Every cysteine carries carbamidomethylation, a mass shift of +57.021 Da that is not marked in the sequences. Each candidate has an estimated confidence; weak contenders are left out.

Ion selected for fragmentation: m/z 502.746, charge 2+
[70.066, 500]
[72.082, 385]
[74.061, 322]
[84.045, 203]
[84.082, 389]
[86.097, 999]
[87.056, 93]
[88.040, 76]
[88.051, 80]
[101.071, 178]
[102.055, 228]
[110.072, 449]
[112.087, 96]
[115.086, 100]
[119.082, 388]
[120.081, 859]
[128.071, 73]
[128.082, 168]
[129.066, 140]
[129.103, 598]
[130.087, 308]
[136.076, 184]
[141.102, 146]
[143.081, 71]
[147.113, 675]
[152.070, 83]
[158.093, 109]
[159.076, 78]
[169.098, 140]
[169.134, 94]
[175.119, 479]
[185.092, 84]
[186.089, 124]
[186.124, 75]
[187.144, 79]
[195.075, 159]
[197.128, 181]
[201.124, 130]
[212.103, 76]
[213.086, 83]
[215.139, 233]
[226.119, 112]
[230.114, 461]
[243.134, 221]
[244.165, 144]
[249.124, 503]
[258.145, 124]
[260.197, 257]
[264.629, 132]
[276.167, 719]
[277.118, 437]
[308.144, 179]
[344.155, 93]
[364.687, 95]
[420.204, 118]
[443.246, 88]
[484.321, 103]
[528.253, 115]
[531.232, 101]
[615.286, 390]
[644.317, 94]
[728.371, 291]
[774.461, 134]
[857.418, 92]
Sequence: FEISHDTR, 99%
Modified residues: none; Calculated mass: 1003.4723 Da; Share of listed intensity explained: 46%; Cleavages seen: 6 of 7; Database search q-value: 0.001; Taxon: Caenorhabditis elegans; Residues whose order the peaks leave open: H5-D6
Annotation:
ion	m/z
immonium T	74.061
immonium E-H2O	84.045
immonium L/I	86.097
immonium D	88.040
immonium E	102.055
immonium H	110.072
immonium R-NH3	112.087
immonium F	120.081
y1-NH3	158.093
y1	175.119
a2	249.124
y4^2	264.629
y2	276.167
b2	277.118
y5^2	308.144
y6^2	364.687
y7-H2O^2	420.204
y4	528.253
y5	615.286
y6	728.371
y7	857.418

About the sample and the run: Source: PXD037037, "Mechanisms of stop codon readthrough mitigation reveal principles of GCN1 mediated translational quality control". Species in the dataset: Caenorhabditis elegans and Homo sapiens. Digestion of the proteins employed trypsin. Recorded with HCD fragmentation (instrument: Q Exactive HF).